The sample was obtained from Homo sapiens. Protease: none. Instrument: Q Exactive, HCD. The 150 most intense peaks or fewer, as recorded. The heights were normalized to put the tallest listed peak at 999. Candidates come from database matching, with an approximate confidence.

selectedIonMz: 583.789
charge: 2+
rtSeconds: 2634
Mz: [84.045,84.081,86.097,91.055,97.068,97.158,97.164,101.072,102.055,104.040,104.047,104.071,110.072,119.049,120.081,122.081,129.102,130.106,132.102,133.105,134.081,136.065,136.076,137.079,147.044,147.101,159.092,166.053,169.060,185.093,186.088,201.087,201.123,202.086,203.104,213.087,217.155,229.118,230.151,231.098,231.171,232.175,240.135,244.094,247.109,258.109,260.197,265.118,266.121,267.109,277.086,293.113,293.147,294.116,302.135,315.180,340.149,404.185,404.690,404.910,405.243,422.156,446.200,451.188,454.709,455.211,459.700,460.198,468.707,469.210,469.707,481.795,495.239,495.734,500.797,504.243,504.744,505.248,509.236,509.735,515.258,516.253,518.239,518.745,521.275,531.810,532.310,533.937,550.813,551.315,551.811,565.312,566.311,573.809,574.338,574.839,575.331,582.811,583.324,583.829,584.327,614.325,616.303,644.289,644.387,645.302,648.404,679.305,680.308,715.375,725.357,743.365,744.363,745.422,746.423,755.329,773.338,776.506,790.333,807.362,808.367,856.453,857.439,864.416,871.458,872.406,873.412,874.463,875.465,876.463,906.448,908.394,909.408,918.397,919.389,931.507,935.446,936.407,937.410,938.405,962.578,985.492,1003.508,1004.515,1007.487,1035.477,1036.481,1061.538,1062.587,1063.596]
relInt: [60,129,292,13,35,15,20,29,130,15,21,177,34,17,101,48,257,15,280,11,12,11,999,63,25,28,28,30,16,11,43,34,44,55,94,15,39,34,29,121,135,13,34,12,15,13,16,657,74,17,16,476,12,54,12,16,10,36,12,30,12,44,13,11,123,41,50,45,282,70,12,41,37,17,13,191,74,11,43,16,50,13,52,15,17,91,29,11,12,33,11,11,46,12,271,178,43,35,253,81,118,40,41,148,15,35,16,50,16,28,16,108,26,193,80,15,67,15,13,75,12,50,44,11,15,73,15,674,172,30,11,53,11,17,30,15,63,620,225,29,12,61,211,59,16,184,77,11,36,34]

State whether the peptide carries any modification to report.
No, there is none to report.

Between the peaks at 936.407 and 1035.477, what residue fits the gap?
Observed 99.070, residue mass 99.068, matched to valine (V).

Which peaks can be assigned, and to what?
imm. E-18	84.045
imm. L/I	86.097
imm. Q	101.072
imm. E	102.055
y1	132.102
y1 13C	133.105
imm. Y	136.076
imm. Y 13C	137.079
internal EV-28	201.123
internal ET-28	203.104
internal ET-18	213.087
internal EV	229.118
internal ET	231.098
y2	231.171
y2 13C	232.175
internal QE	258.109
a2	265.118
a2 13C	266.121
b2	293.113
b2 13C	294.116
b6^2	404.185
b6^2 13C	404.690
b3	422.156
b7-18^2	459.700
b7-18^2 13C	460.198
b7^2	468.707
b7^2 13C	469.210
b8-18^2	509.236
b8-18^2 13C	509.735
internal ETRQ	515.258
b8^2	518.239
b8^2 13C	518.745
b5	679.305
b5 13C	680.308
y6	745.422
y6 13C	746.423
b6-17	790.333
b6	807.362
b6 13C	808.367
y7-18	856.453
y7-17	857.439
y7	874.463
y7 13C	875.465
y7 13C2	876.463
b7-18	918.397
b7-17	919.389
b7	936.407
b7 13C	937.410
b7 13C2	938.405
y8-18	985.492
y8	1003.508
y8 13C	1004.515
b8	1035.477
b8 13C	1036.481

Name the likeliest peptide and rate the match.
YEETRQEVL
Chance of being right: 99%

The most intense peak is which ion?
The ion observed at m/z 136.076 is imm. Y. It represents the immonium ion of tyrosine.

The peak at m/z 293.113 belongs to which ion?
The ion at m/z 293.113 is b2, corresponding to the first 2 residues (YE), charge 1+.

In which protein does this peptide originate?
Transforming acidic coiled-coil-containing protein 1 (TACC1, O75410), residues 628 to 636.